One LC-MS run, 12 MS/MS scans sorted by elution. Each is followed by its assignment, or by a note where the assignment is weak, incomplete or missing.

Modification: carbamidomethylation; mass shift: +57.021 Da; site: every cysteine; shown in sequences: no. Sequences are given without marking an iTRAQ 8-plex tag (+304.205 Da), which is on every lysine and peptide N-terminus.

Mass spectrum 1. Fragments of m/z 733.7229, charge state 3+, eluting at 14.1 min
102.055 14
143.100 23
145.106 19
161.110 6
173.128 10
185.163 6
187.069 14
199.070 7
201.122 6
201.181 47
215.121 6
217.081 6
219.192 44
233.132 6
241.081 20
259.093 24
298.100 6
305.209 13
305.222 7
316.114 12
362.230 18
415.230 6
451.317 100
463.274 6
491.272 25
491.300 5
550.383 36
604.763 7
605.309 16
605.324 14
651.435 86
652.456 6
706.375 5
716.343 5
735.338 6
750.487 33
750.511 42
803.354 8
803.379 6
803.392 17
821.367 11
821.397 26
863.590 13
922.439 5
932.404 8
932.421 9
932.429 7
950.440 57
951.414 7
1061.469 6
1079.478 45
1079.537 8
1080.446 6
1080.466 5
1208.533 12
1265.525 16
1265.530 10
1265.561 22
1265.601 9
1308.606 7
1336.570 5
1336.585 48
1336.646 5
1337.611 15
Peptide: GENESEEEGAIVTVK
Match probability: 0.99
Annotated peaks:
y(1): 451.32
y(2): 550.38
y(3): 651.44
y(4): 750.51
y(5): 863.59
b(1): 362.23
b(2): 491.27
b(3): 605.32
b(5): 821.40
b(6): 950.44
b(7): 1079.48
b(8): 1208.53
b(9): 1265.53
b(10): 1336.59
b(4)-H2O: 716.34
b(5)-H2O: 803.38
b(6)-H2O: 932.43
b(7)-H2O: 1061.47
a(2): 463.27
a(6): 922.44
int. VT-CO: 173.13
int. ES-H2O: 199.07
int. VT: 201.12
int. ES: 217.08
int. EE-H2O: 241.08
int. EE: 259.09
int. EEG: 316.11
E immonium: 102.06

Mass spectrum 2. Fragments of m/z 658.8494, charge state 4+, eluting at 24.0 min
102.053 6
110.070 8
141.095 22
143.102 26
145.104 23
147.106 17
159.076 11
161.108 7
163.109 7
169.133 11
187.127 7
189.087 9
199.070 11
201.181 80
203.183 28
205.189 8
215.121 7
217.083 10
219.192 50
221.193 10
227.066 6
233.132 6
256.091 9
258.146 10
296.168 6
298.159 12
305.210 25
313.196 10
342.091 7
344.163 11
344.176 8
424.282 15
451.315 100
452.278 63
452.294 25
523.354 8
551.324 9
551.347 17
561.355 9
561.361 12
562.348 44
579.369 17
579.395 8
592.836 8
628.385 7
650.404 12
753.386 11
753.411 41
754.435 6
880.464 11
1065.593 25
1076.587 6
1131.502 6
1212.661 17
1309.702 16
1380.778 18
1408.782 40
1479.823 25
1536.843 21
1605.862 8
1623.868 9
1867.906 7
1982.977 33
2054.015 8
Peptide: FVSDVGRFPVAGSEDDAQK
Match probability: 0.99
Annotated peaks:
y(1): 451.32
y(2): 579.37
y(3): 650.40
y(5): 880.46
b(1): 452.28
b(2): 551.35
b(4): 753.41
b(7): 1065.59
b(8): 1212.66
b(9): 1309.70
b(10): 1408.78
b(11): 1479.82
b(12): 1536.84
b(13): 1623.87
b(16): 1982.98
b(17): 2054.02
y(2)-H2O: 561.36
y(2)-NH3: 562.35
b(13)-H2O: 1605.86
a(1): 424.28
a(2): 523.35
a(10): 1380.78
int. VGR: 313.20
E immonium: 102.05
tag ion: 305.21

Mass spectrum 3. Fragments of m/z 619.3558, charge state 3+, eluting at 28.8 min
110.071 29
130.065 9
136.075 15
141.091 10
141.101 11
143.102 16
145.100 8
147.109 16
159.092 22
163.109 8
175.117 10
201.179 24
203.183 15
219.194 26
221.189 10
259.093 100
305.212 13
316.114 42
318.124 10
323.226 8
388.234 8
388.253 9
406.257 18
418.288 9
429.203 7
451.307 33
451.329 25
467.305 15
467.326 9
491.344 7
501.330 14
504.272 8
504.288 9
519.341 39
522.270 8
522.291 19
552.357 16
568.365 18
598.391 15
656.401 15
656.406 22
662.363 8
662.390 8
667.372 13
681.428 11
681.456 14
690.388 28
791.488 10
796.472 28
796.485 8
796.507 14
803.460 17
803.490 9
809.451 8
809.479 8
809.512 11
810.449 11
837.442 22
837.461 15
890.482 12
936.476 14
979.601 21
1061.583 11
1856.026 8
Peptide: TIHFWAPTFK
Match probability: 0.99
Annotated peaks:
y(1): 451.31
y(2): 598.39
y(4): 796.49
b(1): 406.26
b(2): 519.34
b(3): 656.40
b(4): 803.46
y(3)-H2O: 681.43
b(2)-H2O: 501.33
a(2): 491.34
H immonium: 110.07
W immonium: 159.09
tag ion: 305.21

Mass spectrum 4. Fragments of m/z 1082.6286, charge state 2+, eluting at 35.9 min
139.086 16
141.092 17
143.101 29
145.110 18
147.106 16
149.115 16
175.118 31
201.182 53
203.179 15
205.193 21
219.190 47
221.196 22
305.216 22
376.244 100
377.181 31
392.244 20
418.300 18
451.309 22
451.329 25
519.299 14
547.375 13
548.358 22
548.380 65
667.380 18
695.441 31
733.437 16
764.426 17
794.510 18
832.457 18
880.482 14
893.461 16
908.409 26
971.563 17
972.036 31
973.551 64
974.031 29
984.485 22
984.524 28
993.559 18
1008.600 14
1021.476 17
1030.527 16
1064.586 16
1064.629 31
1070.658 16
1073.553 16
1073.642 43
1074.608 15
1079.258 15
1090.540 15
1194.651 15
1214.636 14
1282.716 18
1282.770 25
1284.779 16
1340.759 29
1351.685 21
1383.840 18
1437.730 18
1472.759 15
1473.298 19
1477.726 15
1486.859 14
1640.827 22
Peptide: SKFEALVNHLIER
Match probability: 0.90
Annotated peaks:
y(1): 175.12
y(5): 667.38
y(7): 880.48
y(9): 1064.63
y(11): 1340.76
b(1): 392.24
b(6): 1284.78
b(7): 1383.84
precursor-H2O(2+): 1073.64

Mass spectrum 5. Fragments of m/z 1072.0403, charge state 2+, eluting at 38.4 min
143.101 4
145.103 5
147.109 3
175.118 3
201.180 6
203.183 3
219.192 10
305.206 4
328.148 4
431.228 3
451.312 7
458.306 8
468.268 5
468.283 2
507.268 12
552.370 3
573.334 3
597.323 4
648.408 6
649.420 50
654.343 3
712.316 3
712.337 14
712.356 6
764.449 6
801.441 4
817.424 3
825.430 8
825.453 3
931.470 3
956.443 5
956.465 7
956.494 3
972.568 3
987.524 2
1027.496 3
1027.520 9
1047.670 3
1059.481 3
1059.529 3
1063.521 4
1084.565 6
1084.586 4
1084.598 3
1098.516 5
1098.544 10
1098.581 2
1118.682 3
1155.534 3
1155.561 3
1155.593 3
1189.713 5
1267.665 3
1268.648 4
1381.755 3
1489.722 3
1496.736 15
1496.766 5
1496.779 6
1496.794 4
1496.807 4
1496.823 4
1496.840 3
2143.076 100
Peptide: SDFYNQPWVEDAVIR
Match probability: 0.90
Annotated peaks:
y(1): 175.12
y(4): 458.31
y(5): 573.33
y(7): 801.44
y(8): 987.52
y(9): 1084.59
y(12): 1489.72
b(2): 507.27
b(3): 654.34
precursor-NH3(2+): 1063.52
precursor: 2143.08

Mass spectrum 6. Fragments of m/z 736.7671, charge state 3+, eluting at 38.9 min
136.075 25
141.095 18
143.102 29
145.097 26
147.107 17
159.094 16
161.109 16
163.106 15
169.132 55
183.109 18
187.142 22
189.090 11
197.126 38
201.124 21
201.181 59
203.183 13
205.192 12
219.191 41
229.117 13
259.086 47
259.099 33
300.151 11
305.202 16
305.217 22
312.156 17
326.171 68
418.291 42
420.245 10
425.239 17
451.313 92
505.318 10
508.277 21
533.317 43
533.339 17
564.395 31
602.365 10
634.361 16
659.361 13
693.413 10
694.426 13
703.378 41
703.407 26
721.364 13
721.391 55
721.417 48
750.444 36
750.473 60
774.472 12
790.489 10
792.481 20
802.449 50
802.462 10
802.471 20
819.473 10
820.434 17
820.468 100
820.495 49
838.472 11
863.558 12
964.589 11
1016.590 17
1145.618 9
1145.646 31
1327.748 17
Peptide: IDTSVPVEVTIGELK
Match probability: 0.99
Annotated peaks:
y(1): 451.31
y(2): 564.40
y(4): 750.47
y(5): 863.56
y(6): 964.59
y(13)(2+): 838.47
b(1): 418.29
b(2): 533.32
b(3): 634.36
b(4): 721.39
b(5): 820.47
b(7): 1016.59
b(8): 1145.65
b(4)-H2O: 703.38
b(5)-H2O: 802.46
b(10)-H2O: 1327.75
a(2): 505.32
int. IGE: 300.15

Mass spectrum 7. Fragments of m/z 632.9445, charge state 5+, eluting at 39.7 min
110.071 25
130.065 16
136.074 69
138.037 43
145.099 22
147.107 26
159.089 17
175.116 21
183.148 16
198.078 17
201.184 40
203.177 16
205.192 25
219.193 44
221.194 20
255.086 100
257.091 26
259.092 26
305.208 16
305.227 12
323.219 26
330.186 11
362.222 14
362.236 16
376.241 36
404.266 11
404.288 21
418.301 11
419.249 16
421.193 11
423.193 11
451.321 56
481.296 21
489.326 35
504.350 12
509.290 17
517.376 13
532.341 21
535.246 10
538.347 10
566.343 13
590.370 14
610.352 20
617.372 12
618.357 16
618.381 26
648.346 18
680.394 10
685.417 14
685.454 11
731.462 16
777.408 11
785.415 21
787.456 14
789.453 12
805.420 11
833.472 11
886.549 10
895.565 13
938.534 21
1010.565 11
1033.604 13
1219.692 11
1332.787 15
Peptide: ALELNETELAGGYYLSVEEAKPR
Match probability: 0.90
Annotated peaks:
y(1): 175.12
y(6): 1033.60
y(8): 1219.69
y(8)(2+): 610.35
y(9): 1332.79
b(2): 489.33
b(3): 618.38
b(4): 731.46
y(5)-H2O: 886.55
a(3): 590.37
Y immonium: 136.07

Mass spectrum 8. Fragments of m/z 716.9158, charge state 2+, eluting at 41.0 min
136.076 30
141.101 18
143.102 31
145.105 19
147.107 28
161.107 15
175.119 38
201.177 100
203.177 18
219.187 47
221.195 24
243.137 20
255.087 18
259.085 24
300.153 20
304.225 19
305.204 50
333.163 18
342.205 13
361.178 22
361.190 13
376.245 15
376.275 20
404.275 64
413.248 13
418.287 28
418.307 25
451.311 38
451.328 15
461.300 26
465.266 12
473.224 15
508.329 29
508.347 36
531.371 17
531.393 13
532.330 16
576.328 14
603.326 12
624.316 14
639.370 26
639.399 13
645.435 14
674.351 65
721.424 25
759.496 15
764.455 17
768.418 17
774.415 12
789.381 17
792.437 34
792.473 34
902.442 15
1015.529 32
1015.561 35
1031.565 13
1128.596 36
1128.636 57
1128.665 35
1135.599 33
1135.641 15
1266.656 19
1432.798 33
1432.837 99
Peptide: LLLDAIEGER
Match probability: 0.90
Annotated peaks:
y(1): 175.12
y(3): 361.18
y(6): 674.35
y(7): 789.38
y(8): 902.44
y(9): 1015.53
b(1): 418.29
b(2): 531.37
b(4): 759.50

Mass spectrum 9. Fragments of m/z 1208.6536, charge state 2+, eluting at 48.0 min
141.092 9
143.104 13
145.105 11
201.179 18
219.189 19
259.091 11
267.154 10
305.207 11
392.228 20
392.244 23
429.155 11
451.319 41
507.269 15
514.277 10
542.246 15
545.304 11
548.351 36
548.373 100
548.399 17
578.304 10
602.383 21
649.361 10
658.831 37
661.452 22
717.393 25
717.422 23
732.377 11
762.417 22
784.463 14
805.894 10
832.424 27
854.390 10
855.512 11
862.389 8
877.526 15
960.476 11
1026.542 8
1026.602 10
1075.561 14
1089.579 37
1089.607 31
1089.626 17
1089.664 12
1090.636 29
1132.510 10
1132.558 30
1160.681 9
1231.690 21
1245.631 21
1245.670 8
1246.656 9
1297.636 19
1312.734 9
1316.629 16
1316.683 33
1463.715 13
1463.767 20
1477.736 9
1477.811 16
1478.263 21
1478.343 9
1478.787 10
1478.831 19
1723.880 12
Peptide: SDAAIVQDSELQAFWK
Match probability: 0.45
Also possible: SDAALVQDSELQAFWK (prob. 0.45)
Annotated peaks for the leading candidate:
y(1): 451.32
y(3): 784.46
y(4): 855.51
y(8): 1312.73
b(1): 392.24
b(2): 507.27
b(3): 578.30
b(5): 762.42

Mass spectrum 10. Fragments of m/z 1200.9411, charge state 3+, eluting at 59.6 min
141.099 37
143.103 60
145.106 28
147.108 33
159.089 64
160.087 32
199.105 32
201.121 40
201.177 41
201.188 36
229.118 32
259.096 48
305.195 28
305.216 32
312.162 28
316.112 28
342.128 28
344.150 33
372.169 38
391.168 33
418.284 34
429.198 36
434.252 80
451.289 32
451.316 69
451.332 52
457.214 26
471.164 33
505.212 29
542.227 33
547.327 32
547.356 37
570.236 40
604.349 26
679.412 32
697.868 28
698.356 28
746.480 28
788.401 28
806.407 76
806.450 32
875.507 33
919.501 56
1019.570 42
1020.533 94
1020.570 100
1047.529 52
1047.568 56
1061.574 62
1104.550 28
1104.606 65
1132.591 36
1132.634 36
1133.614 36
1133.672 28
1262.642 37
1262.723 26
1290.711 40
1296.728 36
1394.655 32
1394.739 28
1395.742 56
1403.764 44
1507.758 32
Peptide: EIGSDLQGWLDDLTDGGVEYLPEDEVK
Match probability: 0.90
Annotated peaks:
y(1): 451.32
y(6): 1020.57
y(7): 1133.61
b(1): 434.25
b(3): 604.35
b(5): 806.41
b(6): 919.50
b(7): 1047.57
b(10): 1403.76
y(10)-NH3: 1507.76
b(5)-H2O: 788.40
a(7): 1019.57
int. PED: 342.13
int. PEDEV: 570.24
W immonium: 159.09

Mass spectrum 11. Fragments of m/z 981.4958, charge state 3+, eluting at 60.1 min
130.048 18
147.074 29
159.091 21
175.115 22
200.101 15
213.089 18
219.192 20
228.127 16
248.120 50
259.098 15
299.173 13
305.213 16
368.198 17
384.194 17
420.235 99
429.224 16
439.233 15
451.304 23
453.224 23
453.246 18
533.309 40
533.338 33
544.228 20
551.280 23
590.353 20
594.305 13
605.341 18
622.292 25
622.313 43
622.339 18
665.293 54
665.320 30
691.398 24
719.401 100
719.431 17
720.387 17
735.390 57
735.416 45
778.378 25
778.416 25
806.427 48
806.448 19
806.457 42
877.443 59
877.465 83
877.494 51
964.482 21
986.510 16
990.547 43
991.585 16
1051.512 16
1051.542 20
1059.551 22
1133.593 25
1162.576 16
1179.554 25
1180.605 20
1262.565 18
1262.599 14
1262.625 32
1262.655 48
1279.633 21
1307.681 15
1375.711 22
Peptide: DMALAALSETGSSSASLANLVQSWTQ
Match probability: 0.90
Annotated peaks:
y(1): 147.07
y(2): 248.12
b(1): 420.24
b(2): 551.28
b(3): 622.31
b(4): 735.39
b(5): 806.45
b(6): 877.47
b(7): 990.55
b(10): 1307.68
y(1)-NH3: 130.05
b(8)-H2O: 1059.55
a(3): 594.31
W immonium: 159.09

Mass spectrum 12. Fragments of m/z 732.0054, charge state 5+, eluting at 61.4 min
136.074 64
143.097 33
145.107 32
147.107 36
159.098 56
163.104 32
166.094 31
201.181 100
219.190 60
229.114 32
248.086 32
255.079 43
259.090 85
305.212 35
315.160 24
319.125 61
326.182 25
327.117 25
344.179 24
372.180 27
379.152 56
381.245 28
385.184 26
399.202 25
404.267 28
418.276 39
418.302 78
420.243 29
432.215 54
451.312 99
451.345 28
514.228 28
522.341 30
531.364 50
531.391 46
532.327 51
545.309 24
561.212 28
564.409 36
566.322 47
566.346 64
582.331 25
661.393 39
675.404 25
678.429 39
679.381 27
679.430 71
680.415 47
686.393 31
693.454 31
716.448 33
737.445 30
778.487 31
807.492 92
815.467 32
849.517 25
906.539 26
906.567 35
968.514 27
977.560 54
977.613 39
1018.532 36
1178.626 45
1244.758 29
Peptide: LLFEVAPLGLLIENAGGYSTDGQQSVLDK
Match probability: 0.90
Annotated peaks:
y(1): 451.31
y(2): 566.35
y(3): 679.43
y(4): 778.49
b(1): 418.30
b(4): 807.49
b(5): 906.57
b(6): 977.61
b(9): 1244.76
y(4)-NH3(2+): 381.25
Y immonium: 136.07
tag ion: 305.21

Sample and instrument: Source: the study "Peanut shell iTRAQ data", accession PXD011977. Biological source: Arachis hypogaea. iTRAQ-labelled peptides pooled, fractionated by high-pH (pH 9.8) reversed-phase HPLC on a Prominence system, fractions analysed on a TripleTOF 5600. Recorded for this sample: run type: fraction series; material: shell; extract: high-pH reversed-phase peptide fraction; itraq channels: mixed treatment conditions. The proteins had been digested by trypsin. Analysis was carried out on TripleTOF 5600.